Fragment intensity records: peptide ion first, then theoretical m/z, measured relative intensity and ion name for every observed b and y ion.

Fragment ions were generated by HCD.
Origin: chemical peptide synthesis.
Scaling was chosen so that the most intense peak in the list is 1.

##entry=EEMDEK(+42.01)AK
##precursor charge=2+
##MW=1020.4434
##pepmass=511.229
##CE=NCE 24
147.113 : 0.200 <y1>
218.150 : 0.240 <y2>
259.092 : 0.230 <b2>
382.186 : 0.580 <y6^2>
388.255 : 0.390 <y3>
446.708 : 0.010 <y7^2>
517.298 : 0.380 <y4>
632.325 : 1.000 <y5>
763.365 : 0.740 <y6>
892.408 : 0.040 <y7>
//

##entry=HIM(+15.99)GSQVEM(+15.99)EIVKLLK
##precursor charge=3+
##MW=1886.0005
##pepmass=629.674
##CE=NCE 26
147.113 : 0.647 <y1>
251.150 : 0.471 <b2>
260.197 : 0.294 <y2>
335.652 : 0.059 <b6^2>
373.281 : 0.177 <y3>
385.187 : 0.294 <b7^2>
421.789 : 0.059 <y7^2>
449.708 : 0.177 <b8^2>
495.307 : 0.588 <y8^2>
501.376 : 0.294 <y4>
523.226 : 0.235 <b9^2>
542.239 : 0.118 <b5>
559.828 : 0.353 <y9^2>
587.747 : 0.235 <b10^2>
600.444 : 0.471 <y5>
609.362 : 0.059 <y10^2>
644.289 : 0.059 <b11^2>
670.298 : 0.824 <b6>
693.823 : 0.177 <b12^2>
713.528 : 0.471 <y6>
745.418 : 0.353 <y13^2>
769.366 : 0.882 <b7>
814.413 : 0.588 <b14^2>
818.936 : 1.000 <y14^2>
842.571 : 0.412 <y7>
870.955 : 0.588 <b15^2>
875.478 : 0.353 <y15^2>
898.409 : 0.471 <b8>
989.606 : 0.471 <y8>
1118.649 : 0.412 <y9>
1174.487 : 0.177 <b10>
1217.717 : 0.059 <y10>
//

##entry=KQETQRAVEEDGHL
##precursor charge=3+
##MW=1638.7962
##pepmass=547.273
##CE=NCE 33
132.102 : 0.074 <y1>
257.161 : 0.111 <b2>
269.161 : 0.370 <y2>
326.182 : 0.408 <y3>
386.203 : 0.111 <b3>
441.209 : 0.111 <y4>
471.262 : 0.074 <b8^2>
535.783 : 0.111 <b9^2>
570.252 : 0.074 <y5>
577.283 : 0.037 <y10^2>
600.304 : 0.111 <b10^2>
627.807 : 0.259 <y11^2>
657.818 : 0.296 <b11^2>
686.329 : 0.667 <b12^2>
692.329 : 0.963 <y12^2>
699.294 : 0.111 <y6>
754.858 : 0.111 <b13^2>
756.358 : 1.000 <y13^2>
//

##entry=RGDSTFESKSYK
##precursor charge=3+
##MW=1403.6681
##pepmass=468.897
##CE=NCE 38
147.113 : 0.310 <y1>
199.108 : 0.020 <y3^2>
214.130 : 0.060 <b2>
306.671 : 0.050 <y5^2>
310.176 : 0.230 <y2>
329.157 : 0.720 <b3>
397.208 : 0.500 <y3>
416.189 : 0.520 <b4>
444.727 : 0.020 <y7^2>
517.237 : 1.000 <b5>
525.303 : 0.130 <y4>
548.257 : 0.030 <b10^2>
596.280 : 0.020 <y10^2>
612.335 : 0.360 <y5>
664.305 : 0.310 <b6>
741.378 : 0.260 <y6>
793.348 : 0.160 <b7>
880.380 : 0.070 <b8>
888.446 : 0.080 <y7>
//

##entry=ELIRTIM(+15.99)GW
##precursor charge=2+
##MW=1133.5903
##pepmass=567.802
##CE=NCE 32
205.097 : 0.590 <y1>
243.134 : 0.200 <b2>
262.119 : 1.000 <y2>
409.154 : 0.230 <y3>
437.247 : 0.010 <b7^2>
512.319 : 0.120 <b4>
613.367 : 0.150 <b5>
623.286 : 0.010 <y5>
726.451 : 0.330 <b6>
779.387 : 0.290 <y6>
873.486 : 0.700 <b7>
892.471 : 0.400 <y7>
930.508 : 0.340 <b8>
1005.555 : 0.040 <y8>
//

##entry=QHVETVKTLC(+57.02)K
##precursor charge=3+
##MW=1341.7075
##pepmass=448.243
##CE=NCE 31
147.113 : 0.310 <y1>
261.141 : 0.040 <y4^2>
266.125 : 0.060 <b2>
307.143 : 0.660 <y2>
325.189 : 0.270 <y5^2>
365.193 : 0.040 <b3>
374.723 : 0.070 <y6^2>
420.228 : 0.320 <y3>
425.247 : 0.210 <y7^2>
489.768 : 0.190 <y8^2>
494.236 : 0.020 <b4>
521.275 : 1.000 <y4>
539.302 : 0.350 <y9^2>
595.283 : 0.060 <b5>
598.808 : 0.050 <b10^2>
607.832 : 0.100 <y10^2>
649.370 : 0.630 <y5>
694.352 : 0.060 <b6>
748.439 : 0.080 <y6>
849.486 : 0.130 <y7>
978.529 : 0.060 <y8>
//